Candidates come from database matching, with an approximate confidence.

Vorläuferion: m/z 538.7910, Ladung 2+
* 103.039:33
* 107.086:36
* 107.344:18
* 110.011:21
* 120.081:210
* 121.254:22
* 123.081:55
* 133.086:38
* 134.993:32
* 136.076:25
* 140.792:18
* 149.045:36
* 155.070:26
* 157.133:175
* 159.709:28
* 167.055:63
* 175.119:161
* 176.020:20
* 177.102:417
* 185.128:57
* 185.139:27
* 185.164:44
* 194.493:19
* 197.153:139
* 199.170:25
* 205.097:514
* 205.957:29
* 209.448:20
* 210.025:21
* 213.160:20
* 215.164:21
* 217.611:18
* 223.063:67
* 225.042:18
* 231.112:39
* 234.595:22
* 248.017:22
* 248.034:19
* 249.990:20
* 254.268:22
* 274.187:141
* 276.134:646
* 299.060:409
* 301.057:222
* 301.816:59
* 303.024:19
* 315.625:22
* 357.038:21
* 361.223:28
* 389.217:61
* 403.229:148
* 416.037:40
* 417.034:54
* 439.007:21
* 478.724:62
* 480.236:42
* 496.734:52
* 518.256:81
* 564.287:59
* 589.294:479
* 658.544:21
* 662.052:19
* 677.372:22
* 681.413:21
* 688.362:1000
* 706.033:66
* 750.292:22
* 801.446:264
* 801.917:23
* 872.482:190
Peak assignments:
* 120.081 = imm F
* 157.133 = internal-AI-CO
* 175.119 = y1
* 177.102 = a2
* 185.128 = internal-AI
* 185.164 = internal-IV-CO
* 205.097 = b2
* 213.160 = internal-IV
* 274.187 = y2
* 276.134 = b3
* 361.223 = a4
* 389.217 = b4
* 403.229 = y3
* 518.256 = y4
* 589.294 = y5
* 688.362 = y6
* 801.446 = y7
* 872.482 = y8
Proposed peptide: GFAIVADEVR
Assignment confidence: 99%
Modified residues: none; Theoretical neutral mass: 1075.5662 Da; Precursor mass error: +1.1 ppm; Bonds covered: 8 of 9; Taxon: Synechocystis sp.; Precursor neutral mass: 1075.567 Da

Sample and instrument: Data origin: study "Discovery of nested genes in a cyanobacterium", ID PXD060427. The sample comes from Synechocystis sp. PCC 6803. Sample conditions: strain: PCC 6803 wild type; material: cells; genotype: wild type carrying rhamnose-inducible FLAG-tagged protein plasmid; medium: CD medium, high-density cultivation; time: 24 h after rhamnose induction; extract: anti-FLAG co-immunoprecipitation eluate. Protease: trypsin. Acquired on Q Exactive HF. Charge deconvolution was applied to those fragments whose charge was readable.